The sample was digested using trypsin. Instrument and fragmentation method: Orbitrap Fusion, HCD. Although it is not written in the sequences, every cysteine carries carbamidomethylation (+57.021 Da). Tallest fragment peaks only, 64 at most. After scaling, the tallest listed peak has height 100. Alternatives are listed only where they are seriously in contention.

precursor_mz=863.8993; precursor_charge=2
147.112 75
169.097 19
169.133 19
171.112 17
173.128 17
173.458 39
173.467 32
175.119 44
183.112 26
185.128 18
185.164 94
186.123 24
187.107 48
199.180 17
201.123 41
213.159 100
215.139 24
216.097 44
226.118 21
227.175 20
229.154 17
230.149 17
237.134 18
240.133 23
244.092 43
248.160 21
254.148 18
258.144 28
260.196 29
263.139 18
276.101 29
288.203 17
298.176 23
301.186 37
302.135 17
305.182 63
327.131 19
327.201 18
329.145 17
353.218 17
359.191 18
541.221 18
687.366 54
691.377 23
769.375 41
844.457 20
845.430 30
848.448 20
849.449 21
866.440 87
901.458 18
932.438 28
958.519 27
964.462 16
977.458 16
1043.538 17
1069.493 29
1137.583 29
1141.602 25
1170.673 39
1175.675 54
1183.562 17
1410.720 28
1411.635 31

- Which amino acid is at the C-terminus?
  Lysine (K).

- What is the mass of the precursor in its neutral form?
  The neutral mass is 1725.784 Da, from (m/z − 1.00728) × 2.

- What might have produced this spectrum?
  DVNETVHYVYSDGTK
Match probability: 99%
Other possibilities: nothing close

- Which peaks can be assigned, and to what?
    147.112 y_1
  248.160 y_2
  305.182 y_3
  769.375 y_7
  932.438 y_8
  1069.493 y_9
  329.145 b_3
  230.149 y_2-18
  541.221 b_5-18
  187.107 a_2